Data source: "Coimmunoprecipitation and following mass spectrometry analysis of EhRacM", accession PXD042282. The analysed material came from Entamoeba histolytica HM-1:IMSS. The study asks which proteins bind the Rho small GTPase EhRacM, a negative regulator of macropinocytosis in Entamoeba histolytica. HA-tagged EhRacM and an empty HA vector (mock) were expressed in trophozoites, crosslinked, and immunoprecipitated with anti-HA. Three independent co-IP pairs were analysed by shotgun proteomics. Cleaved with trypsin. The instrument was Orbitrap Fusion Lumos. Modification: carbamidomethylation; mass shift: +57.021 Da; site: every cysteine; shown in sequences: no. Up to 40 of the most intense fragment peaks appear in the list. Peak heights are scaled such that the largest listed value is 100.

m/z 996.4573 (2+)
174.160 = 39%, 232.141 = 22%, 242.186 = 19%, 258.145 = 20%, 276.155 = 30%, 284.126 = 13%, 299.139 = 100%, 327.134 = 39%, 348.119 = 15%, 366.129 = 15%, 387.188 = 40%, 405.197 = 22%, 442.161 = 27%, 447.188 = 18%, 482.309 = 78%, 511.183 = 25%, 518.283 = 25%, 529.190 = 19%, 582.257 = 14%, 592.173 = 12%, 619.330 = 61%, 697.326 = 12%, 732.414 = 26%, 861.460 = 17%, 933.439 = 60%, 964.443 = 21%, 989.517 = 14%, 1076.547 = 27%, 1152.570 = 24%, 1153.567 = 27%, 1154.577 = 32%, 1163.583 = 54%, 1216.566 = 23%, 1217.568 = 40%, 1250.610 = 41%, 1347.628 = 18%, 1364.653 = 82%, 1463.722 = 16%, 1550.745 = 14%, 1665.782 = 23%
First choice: YYDSVNSSSQELTIEEK, 0.99
PTMs: none; Intensity explained: 63%; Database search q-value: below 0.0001; Protein match: VWFA domain-containing protein (EHI_081290, C4M5B4); Observed mass: 1990.900 Da; Order not shown by the fragments: E16-K17
Peak labels: 258.145 [y2-H2O], 276.155 [y2], 299.139 [a2], 327.134 [b2], 348.119 [internal YDS-H2O], 366.129 [internal YDS], 387.188 [y3-H2O], 405.197 [y3], 442.161 [b3], 511.183 [b4-H2O], 518.283 [y4], 529.190 [b4], 619.330 [y5], 732.414 [y6], 861.460 [y7], 989.517 [y8], 1076.547 [y9], 1163.583 [y10], 1250.610 [y11], 1347.628 [y12-NH3], 1364.653 [y12], 1463.722 [y13], 1550.745 [y14], 1665.782 [y15]